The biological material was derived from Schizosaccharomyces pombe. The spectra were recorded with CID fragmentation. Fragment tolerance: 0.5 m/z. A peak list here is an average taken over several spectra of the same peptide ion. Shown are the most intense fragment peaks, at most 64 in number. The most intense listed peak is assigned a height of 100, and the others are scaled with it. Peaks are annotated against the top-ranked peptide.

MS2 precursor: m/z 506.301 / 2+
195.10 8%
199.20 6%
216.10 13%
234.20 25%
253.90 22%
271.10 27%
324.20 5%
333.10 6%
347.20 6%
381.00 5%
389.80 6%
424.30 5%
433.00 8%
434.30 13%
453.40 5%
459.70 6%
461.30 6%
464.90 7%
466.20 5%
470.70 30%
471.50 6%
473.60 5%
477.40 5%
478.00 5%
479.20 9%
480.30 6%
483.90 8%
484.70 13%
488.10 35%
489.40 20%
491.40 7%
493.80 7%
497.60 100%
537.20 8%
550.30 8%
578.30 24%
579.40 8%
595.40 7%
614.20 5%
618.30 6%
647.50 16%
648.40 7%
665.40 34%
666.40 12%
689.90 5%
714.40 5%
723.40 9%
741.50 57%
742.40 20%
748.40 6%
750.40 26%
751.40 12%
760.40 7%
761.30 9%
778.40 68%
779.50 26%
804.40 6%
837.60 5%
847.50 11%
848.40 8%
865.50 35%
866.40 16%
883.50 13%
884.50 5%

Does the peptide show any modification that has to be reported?
No.

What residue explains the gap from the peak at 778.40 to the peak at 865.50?
The step is 87.10; serine (S) has residue mass 87.03 and matches it.

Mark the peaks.
216.10 y2-H2O; 234.20 y2; 271.10 b2; 347.20 y3; 434.30 y4; 497.60 p-H2O^2; 578.30 b5; 579.40 b5+i; 665.40 b6; 666.40 b6+i; 741.50 y7; 742.40 y7+i; 760.40 b7-H2O; 778.40 b7; 779.50 b7+i; 847.50 b8-H2O; 848.40 b8-H2O+i; 865.50 b8; 866.40 b8+i

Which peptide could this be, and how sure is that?
NRPPISISK - 99%

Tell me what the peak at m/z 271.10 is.
m/z 271.10 is due to b2, that is, the first 2 residues (NR), charge 1+.

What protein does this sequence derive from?
Large ribosomal subunit protein eL18A (rpl1801, Q10192), residues 57 to 65; the same sequence is also encoded elsewhere (other genes: 1).